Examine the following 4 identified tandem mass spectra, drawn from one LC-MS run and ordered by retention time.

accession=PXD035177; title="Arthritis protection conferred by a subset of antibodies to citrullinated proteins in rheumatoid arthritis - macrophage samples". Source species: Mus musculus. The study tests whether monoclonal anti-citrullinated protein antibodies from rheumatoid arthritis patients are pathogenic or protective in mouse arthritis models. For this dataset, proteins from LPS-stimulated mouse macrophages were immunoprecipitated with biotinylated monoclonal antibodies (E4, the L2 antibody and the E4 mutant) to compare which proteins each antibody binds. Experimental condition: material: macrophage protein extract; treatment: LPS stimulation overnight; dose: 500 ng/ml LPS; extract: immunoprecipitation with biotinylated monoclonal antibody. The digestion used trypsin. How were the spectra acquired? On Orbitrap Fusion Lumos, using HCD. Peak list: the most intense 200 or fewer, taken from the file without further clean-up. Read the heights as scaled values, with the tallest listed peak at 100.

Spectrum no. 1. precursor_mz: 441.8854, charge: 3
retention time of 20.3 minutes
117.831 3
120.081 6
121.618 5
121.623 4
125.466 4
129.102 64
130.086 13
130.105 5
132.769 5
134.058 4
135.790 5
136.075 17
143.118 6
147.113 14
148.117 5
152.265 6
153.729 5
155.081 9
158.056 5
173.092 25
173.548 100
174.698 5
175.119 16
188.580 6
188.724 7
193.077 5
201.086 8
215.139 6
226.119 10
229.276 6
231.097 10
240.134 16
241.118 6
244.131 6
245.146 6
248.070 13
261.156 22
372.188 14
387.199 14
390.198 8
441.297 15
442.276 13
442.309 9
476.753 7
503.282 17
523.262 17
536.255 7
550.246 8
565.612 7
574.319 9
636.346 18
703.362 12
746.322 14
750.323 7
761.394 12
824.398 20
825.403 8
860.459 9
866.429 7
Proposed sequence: AEEKYEALENK
How sure: 99%
Mods: none; Calculated mass: 1322.6354 Da; Explained intensity: 36%; From protein: Structural maintenance of chromosomes protein 2 (Smc2, Q8CG48); Protein's organism: Mus musculus
Peak identities: 129.10: y1-H2O; 173.09: a2; 261.16: y2; 503.28: y4; 136.08: imm Y; 372.19: y3-H2O; 147.11: y1; 130.09: y1-NH3; 703.36: y6; 574.32: y5; 550.25: internal EEKY; 201.09: b2; 390.20: y3; 866.43: y7; 750.32: b6; 244.13: y2-NH3; 130.11: y1-H2O+i

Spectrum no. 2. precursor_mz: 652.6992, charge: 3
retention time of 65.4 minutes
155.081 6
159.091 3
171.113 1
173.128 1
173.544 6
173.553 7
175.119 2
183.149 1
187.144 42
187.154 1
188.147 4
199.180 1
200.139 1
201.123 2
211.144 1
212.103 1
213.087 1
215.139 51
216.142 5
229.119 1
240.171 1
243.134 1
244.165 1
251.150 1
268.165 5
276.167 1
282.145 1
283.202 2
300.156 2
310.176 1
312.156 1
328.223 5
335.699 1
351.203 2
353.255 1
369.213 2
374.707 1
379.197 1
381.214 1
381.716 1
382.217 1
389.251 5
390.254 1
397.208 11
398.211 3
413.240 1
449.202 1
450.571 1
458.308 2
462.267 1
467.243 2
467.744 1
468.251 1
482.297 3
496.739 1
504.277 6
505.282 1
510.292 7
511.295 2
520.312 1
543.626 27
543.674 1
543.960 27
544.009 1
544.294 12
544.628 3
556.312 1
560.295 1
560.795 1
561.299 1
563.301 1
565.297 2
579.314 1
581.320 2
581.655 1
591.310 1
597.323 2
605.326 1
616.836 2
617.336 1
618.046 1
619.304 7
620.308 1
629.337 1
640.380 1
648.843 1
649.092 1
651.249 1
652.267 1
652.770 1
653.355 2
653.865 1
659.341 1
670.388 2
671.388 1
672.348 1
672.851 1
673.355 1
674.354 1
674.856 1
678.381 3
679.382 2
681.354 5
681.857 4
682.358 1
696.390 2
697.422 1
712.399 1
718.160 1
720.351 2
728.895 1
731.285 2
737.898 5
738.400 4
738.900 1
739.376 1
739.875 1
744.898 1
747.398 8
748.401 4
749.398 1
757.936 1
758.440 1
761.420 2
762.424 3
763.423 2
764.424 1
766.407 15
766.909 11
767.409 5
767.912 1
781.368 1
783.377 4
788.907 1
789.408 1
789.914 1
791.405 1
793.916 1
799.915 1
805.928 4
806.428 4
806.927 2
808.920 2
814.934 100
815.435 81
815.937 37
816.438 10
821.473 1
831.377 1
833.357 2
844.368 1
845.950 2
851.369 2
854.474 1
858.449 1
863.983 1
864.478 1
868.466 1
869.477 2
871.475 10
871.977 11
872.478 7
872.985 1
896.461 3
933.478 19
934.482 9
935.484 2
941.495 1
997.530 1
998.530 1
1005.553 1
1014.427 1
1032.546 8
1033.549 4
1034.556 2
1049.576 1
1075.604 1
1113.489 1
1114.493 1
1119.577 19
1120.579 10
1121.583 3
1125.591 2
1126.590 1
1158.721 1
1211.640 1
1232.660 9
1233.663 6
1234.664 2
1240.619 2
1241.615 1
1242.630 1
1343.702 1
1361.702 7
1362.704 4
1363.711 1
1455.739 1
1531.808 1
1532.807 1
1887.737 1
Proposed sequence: TLIPGIELSVWKDDLTR
How sure: 99%
Mods: none; Calculated mass: 1955.0728 Da; Explained intensity: 84%; From protein: Protein mono-ADP-ribosyltransferase PARP9 (Parp9, Q8CAS9); Protein's organism: Mus musculus
Peak identities: 814.93: y14²⁺; 815.44: y14²⁺+i; 215.14: b2; 187.14: a2; 815.94: y14²⁺+2i; 543.96: y14³⁺+i; 543.63: y14³⁺; 933.48: y7; 1119.58: y9; 766.41: y13²⁺; 544.29: y14³⁺+2i; 871.98: y15²⁺+i; 766.91: y13²⁺+i; 397.21: internal PGIE; 816.44: y14²⁺+3i; 871.48: y15²⁺; 1120.58: y9+i; 1232.66: y10; 934.48: y7+i; 1032.55: y8; 747.40: y6; 510.29: internal PGIEL; 1361.70: y11; 872.48: y15²⁺+2i; 619.30: y5; 504.28: y4; 155.08: internal PG; 1233.66: y10+i; 737.90: y12²⁺; 767.41: y13²⁺+2i; 681.35: y11²⁺; 268.17: internal IPG; 328.22: b3; 216.14: b2+i; 389.25: y3; 1033.55: y8+i; 805.93: y14-H2O²⁺; 1362.70: y11+i; 681.86: y11²⁺+i; 188.15: a2+i; 748.40: y6+i; 738.40: y12²⁺+i; 806.43: y14-H2O²⁺+i; 159.09: imm W; 544.63: y14³⁺+3i; 482.30: b5; 1121.58: y9+2i; 398.21: internal PGIE+i; 935.48: y7+2i; 597.32: internal PGIELS; 175.12: y1; 201.12: internal LS; 1234.66: y10+2i; 1034.56: y8+2i; 806.93: y14-H2O²⁺+2i; 581.32: y15³⁺; 511.30: internal PGIEL+i; 300.16: internal GIE; 467.24: y7²⁺; 616.84: y10²⁺; 1531.81: y13; 682.36: y11²⁺+2i; 560.30: y9²⁺; 767.91: y13²⁺+3i; 173.13: internal LS-CO; 276.17: y2; 620.31: y5+i; 1363.71: y11+2i; 243.13: internal IE; 617.34: y10²⁺+i; 738.90: y12²⁺+2i; 672.85: y11-H2O²⁺+i; 560.80: y9²⁺+i; 505.28: y4+i; 1532.81: y13+i; 672.35: y11-H2O²⁺; 211.14: internal IP; 749.40: y6+2i; 467.74: y7²⁺+i; 183.15: internal IP-CO; 229.12: internal DL; 581.66: y15³⁺+i; 390.25: y3+i; 1343.70: y11-H2O; 561.30: y9²⁺+2i; 872.99: y15²⁺+3i; 282.15: internal GIE-H2O; 673.36: y11-H2O²⁺+2i; 171.11: internal GI; 413.24: internal GIEL; 728.90: y12-H2O²⁺
Looks chimeric with: KFDTLWQLVEHYSYKPDGLLR [z=4] - 458.31: y4; 605.33: b5; 670.39: y6; 791.41: b6; 1211.64: y10

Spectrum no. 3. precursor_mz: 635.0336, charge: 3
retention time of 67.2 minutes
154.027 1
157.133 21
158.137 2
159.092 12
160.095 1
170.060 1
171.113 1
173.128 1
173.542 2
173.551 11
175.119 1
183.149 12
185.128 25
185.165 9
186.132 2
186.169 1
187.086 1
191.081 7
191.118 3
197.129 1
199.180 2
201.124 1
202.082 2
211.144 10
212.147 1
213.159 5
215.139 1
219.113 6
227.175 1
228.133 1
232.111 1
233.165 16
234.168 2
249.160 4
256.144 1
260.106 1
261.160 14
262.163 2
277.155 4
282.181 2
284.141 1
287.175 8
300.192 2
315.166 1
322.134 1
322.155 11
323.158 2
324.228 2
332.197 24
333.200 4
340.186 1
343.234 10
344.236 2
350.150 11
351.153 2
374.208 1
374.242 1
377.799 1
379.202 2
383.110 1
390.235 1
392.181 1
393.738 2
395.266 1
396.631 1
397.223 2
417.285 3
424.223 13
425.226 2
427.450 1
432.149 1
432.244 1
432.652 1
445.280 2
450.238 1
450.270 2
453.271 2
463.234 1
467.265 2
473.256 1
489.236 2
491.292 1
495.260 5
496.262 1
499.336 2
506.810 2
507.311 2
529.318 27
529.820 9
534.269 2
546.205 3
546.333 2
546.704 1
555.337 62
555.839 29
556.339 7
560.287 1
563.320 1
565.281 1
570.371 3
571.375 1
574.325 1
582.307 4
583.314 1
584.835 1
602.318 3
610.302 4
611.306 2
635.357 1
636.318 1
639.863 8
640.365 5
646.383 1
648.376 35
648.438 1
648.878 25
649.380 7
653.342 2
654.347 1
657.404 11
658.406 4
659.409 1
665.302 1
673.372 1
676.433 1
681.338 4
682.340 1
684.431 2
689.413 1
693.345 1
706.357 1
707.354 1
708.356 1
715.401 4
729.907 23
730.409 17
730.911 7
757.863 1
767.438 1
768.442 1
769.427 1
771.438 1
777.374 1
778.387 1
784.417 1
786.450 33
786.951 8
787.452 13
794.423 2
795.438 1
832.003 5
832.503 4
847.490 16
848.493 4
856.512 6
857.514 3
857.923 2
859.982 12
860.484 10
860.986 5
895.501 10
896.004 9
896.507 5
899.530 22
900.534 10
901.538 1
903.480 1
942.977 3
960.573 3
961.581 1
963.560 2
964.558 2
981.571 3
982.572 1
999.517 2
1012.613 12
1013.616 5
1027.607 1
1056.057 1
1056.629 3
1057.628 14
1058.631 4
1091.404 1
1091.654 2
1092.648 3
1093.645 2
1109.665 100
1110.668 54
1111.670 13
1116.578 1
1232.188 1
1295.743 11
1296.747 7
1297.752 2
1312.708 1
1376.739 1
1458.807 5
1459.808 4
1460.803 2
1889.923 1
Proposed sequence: IAFLYWPLLESARPVK
How sure: 99%
Mods: none; Calculated mass: 1902.0767 Da; Explained intensity: 76%; From protein: Calsyntenin-3 (Clstn3, Q99JH7); Protein's organism: Mus musculus
Peak identities: 1109.67: y10; 555.34: y10²⁺; 1110.67: y10+i; 648.38: y11²⁺; 786.45: y7; 555.84: y10²⁺+i; 185.13: b2; 648.88: y11²⁺+i; 332.20: b3; 729.91: y12²⁺; 899.53: y8; 157.13: a2; 730.41: y12²⁺+i; 233.17: internal FL-CO; 261.16: internal FL; 787.45: y7+i; 424.22: internal FLY; 1111.67: y10+2i; 859.98: y14²⁺; 183.15: internal PL-CO; 159.09: imm W; 1012.61: y9; 657.40: y6; 350.15: internal YW; 322.16: internal YW-CO; 1295.74: y11; 211.14: internal PL; 895.50: y15²⁺; 860.48: y14²⁺+i; 343.23: y3; 900.53: y8+i; 896.00: y15²⁺+i; 639.86: y11-NH3²⁺; 1296.75: y11+i; 556.34: y10²⁺+2i; 730.91: y12²⁺+2i; 649.38: y11²⁺+2i; 219.11: internal AF; 896.51: y15²⁺+2i; 860.99: y14²⁺+2i; 1013.62: y9+i; 640.37: y11-NH3²⁺+i; 1458.81: y12; 495.26: internal AFLY; 277.16: internal LY; 1459.81: y12+i; 610.30: internal FLYW; 333.20: b3+i; 658.41: y6+i; 249.16: internal LY-CO; 570.37: y5; 417.29: a4; 191.12: internal AF-CO; 1092.65: y10-NH3; 324.23: internal PLL; 499.34: y4; 234.17: internal FL-CO+i; 453.27: internal PLLE; 323.16: internal YW-CO+i; 199.18: internal LL-CO; 1091.65: y10-H2O; 186.13: b2+i; 1093.65: y10-NH3+i; 794.42: b6; 1460.80: y12+2i; 425.23: internal FLY+i; 611.31: internal FLYW+i; 262.16: internal FL+i; 1297.75: y11+2i; 397.22: internal WPL; 344.24: y3+i; 445.28: b4; 506.81: y9²⁺; 351.15: internal YW+i; 450.27: y8²⁺; 158.14: a2+i; 507.31: y9²⁺+i; 546.33: y10-H2O²⁺; 197.13: internal PV; 463.23: internal LYW; 659.41: y6+2i; 560.29: internal LYWP; 227.18: internal LL; 160.10: imm W+i; 901.54: y8+2i; 496.26: internal AFLY+i; 284.14: internal WP; 571.38: y5+i; 212.15: internal PL+i; 256.14: internal WP-CO

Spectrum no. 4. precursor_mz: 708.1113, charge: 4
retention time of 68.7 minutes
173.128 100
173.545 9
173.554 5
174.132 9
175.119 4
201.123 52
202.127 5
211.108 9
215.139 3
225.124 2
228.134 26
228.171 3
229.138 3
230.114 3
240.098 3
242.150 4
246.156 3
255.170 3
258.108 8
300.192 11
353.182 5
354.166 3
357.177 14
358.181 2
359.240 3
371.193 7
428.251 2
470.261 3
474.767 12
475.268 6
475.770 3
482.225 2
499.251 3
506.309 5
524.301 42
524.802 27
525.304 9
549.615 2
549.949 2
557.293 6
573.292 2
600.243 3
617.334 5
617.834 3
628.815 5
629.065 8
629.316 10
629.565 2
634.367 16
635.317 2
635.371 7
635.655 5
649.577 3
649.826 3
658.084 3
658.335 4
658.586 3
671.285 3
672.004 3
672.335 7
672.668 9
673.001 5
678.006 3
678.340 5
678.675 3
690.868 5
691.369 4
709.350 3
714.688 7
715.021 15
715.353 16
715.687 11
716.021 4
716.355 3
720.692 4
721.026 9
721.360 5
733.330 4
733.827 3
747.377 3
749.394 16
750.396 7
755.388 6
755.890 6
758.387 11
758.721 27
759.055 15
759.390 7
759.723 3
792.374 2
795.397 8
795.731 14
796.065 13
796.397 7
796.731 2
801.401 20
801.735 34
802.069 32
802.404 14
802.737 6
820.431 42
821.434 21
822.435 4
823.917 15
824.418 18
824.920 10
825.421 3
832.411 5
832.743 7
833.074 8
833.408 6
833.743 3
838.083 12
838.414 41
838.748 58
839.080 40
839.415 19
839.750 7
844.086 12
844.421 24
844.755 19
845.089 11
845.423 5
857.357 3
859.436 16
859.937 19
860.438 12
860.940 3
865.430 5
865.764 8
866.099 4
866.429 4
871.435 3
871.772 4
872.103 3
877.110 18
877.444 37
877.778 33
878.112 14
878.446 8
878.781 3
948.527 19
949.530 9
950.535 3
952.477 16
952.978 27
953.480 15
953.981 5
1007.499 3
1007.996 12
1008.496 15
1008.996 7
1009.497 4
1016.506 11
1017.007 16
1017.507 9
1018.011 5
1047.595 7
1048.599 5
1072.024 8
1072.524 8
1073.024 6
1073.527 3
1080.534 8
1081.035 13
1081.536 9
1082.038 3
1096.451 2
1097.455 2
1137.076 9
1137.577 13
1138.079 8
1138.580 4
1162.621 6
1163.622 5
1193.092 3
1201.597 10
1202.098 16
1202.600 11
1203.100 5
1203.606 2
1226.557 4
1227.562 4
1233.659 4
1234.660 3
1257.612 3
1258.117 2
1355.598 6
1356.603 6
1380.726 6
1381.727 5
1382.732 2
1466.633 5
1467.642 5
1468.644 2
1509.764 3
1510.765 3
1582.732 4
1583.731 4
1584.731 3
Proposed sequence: SIVQELQQWAHEFADVKADQFIAR
How sure: 99%
Mods: none; Calculated mass: 2828.4246 Da; Explained intensity: 72%; From protein: E3 ubiquitin-protein ligase RNF213 (Rnf213, E9Q555); Protein's organism: Mus musculus
Peak identities: 173.13: a2; 201.12: b2; 524.30: y9²⁺; 820.43: y7; 877.44: y22³⁺+i; 801.74: y20³⁺+i; 877.78: y22³⁺+2i; 802.07: y20³⁺+2i; 952.98: y16²⁺+i; 758.72: y19³⁺+i; 524.80: y9²⁺+i; 228.13: internal VQ; 844.42: y21³⁺+i; 821.43: y7+i; 801.40: y20³⁺; 844.76: y21³⁺+2i; 859.94: y15²⁺+i; 948.53: y8; 824.42: y14²⁺+i; 877.11: y22³⁺; 749.39: y6; 859.44: y15²⁺; 1017.01: y17²⁺+i; 952.48: y16²⁺; 1202.10: y20²⁺+i; 634.37: y5; 759.06: y19³⁺+2i; 1008.50: y17-NH3²⁺+i; 823.92: y14²⁺; 953.48: y16²⁺+2i; 878.11: y22³⁺+3i; 802.40: y20³⁺+3i; 357.18: internal VQE; 1081.04: y18²⁺+i; 1137.58: y19²⁺+i; 1008.00: y17-NH3²⁺; 474.77: y8²⁺; 860.44: y15²⁺+2i; 844.09: y21³⁺; 300.19: b3; 845.09: y21³⁺+3i; 1202.60: y20²⁺+2i; 758.39: y19³⁺; 1016.51: y17²⁺; 824.92: y14²⁺+2i; 1201.60: y20²⁺; 1137.08: y19²⁺; 525.30: y9²⁺+2i; 721.03: y18³⁺+i; 949.53: y8+i; 174.13: a2+i; 1081.54: y18²⁺+2i; 1017.51: y17²⁺+2i; 1072.52: y18-NH3²⁺+i; 1138.08: y19²⁺+2i; 258.11: internal QE; 1080.53: y18²⁺; 1072.02: y18-NH3²⁺; 759.39: y19³⁺+3i; 1047.60: y9; 750.40: y6+i; 371.19: internal QEL; 635.37: y5+i; 1009.00: y17-NH3²⁺+2i; 1380.73: y12; 755.89: y13²⁺+i; 1073.02: y18-NH3²⁺+2i; 475.27: y8²⁺+i; 557.29: b5; 1162.62: y10; 755.39: y13²⁺; 353.18: internal QEL-H2O; 690.87: y12²⁺; 953.98: y16²⁺+3i; 1203.10: y20²⁺+3i; 617.33: y11²⁺; 1163.62: y10+i; 635.66: y16³⁺+i; 202.13: b2+i; 1381.73: y12+i; 678.34: y17³⁺+i; 1048.60: y9+i; 1018.01: y17²⁺+3i; 506.31: y4; 721.36: y18³⁺+2i; 822.44: y7+2i; 175.12: y1; 1233.66: y11; 242.15: internal LQ; 720.69: y18³⁺; 658.34: y22⁴⁺+i; 1138.58: y19²⁺+3i; 691.37: y12²⁺+i; 1009.50: y17-NH3²⁺+3i; 1234.66: y11+i; 240.10: internal QE-H2O; 1509.76: y13; 470.26: internal IVQE; 1193.09: y20-NH3²⁺; 499.25: internal QELQ; 825.42: y14²⁺+3i; 678.68: y17³⁺+2i; 658.59: y22⁴⁺+2i; 678.01: y17³⁺; 1007.50: y17-H2O²⁺; 1082.04: y18²⁺+3i; 246.16: y2; 475.77: y8²⁺+2i; 950.54: y8+2i; 1510.77: y13+i; 228.17: internal VK; 860.94: y15²⁺+3i; 1073.53: y18-NH3²⁺+3i; 359.24: y3; 230.11: internal QE-CO; 229.14: internal VQ+i; 658.08: y22⁴⁺; 617.83: y11²⁺+i; 549.95: y14³⁺+i; 358.18: internal VQE+i; 635.32: y16³⁺; 549.62: y14³⁺; 1382.73: y12+2i; 428.25: b4; 573.29: y15³⁺